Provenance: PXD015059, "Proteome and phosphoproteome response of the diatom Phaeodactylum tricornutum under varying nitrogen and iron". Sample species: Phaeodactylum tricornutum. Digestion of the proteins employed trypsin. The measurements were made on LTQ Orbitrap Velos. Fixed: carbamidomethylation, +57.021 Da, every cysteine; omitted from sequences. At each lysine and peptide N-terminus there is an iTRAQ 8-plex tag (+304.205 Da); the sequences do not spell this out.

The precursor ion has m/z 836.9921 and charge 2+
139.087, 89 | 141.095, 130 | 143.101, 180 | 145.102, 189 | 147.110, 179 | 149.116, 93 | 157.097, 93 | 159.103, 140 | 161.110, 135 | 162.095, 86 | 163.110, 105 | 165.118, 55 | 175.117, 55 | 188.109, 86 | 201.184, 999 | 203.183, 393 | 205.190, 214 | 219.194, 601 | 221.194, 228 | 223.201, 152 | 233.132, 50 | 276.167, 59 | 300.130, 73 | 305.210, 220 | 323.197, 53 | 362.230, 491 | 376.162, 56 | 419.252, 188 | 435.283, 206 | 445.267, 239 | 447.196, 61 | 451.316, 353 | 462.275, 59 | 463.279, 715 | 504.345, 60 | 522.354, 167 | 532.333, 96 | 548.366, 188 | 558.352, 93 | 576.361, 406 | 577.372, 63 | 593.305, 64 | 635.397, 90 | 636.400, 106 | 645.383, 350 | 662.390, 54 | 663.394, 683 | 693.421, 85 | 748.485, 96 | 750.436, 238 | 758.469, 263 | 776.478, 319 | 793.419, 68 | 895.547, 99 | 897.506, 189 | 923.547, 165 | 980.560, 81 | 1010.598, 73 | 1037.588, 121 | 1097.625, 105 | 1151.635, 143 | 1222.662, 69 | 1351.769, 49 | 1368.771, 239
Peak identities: 451.316 is y1 +K, 522.354 is y2 +A, 636.400 is y3 +N, 693.421 is y4 +G, 750.436 is y5 +G, 897.506 is y6 +F, 1010.598 is y7 +L, 1097.625 is y8 +S, 362.230 is b1 +G, 463.279 is b2 +T, 576.361 is b3 +I, 663.394 is b4 +S, 776.478 is b5 +L, 923.547 is b6 +F, 980.560 is b7 +G, 1037.588 is b8 +G, 1151.635 is b9 +N, 1222.662 is b10 +A, 504.345 is y2-H2O, 445.267 is b2-H2O, 558.352 is b3-H2O, 645.383 is b4-H2O, 758.469 is b5-H2O, 435.283 is a2, 548.366 is a3, 635.397 is a4, 748.485 is a5, 895.547 is a6, 300.130 is internal-GGNA, 376.162 is internal-FGGN, 305.210 is intact tag
Top hit: GTISLFGGNAK, almost certain
Mods: only the fixed ones
Chemical formula: C61[13C]14H125N19[15N]2O21
Calculated mass: 1671.9769 Da
Precursor error: -4.3 ppm
Intensity explained: 55%
Bond coverage: 10 of 10
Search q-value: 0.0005
Source protein: Cathepsin propeptide inhibitor domain-containing protein (PTTT1_LOCUS478, A0A8J9SWT6)
Protein's organism: Phaeodactylum tricornutum
Stretches of unproven order: none